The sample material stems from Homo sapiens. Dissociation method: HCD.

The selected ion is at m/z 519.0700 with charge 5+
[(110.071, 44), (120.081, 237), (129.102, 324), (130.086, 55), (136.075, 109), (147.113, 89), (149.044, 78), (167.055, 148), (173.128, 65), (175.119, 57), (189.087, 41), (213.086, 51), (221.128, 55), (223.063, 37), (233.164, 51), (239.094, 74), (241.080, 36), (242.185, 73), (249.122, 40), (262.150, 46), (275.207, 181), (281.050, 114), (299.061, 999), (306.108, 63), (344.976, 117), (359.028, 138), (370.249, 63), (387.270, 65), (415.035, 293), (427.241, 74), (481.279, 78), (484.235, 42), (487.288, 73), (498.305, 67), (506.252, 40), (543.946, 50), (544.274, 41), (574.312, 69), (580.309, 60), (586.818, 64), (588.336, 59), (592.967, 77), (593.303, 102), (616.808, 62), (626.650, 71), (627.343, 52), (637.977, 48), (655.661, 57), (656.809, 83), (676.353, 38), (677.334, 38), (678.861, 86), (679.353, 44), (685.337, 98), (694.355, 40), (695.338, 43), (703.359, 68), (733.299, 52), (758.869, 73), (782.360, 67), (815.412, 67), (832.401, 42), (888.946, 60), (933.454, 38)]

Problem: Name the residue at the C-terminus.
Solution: That is lysine (K).

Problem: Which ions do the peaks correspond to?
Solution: {"147.11": "y1 +K", "275.21": "y2 +K", "487.29": "y4 +PD", "588.34": "y5 +T", "703.36": "y6 +D", "832.40": "y7 +E", "933.45": "y8 +T", "616.81": "y11^2+ +GNK", "685.34": "y12^2+ +H", "758.87": "y13^2+ +F", "506.25": "y13^3+", "543.95": "y14^3+ +L", "888.95": "y15^2+ +F", "592.97": "y15^3+", "626.65": "y16^3+ +T", "655.66": "y17^3+ +S", "242.19": "b2 +KL", "370.25": "b3 +Q", "498.31": "b4 +Q", "627.34": "b5 +E", "129.10": "y1-H2O", "130.09": "y1-NH3", "481.28": "b4-NH3", "110.07": "Imm-H", "120.08": "Imm-F", "593.30": "y15^3+ isotope"}

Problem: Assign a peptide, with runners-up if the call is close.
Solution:
#1 KLQQESTFLFHGNKTEDTPDKK: fairly high, 90%

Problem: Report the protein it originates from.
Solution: Nuclear pore complex protein Nup50 (NUP50, Q9UKX7), residues 229 to 250.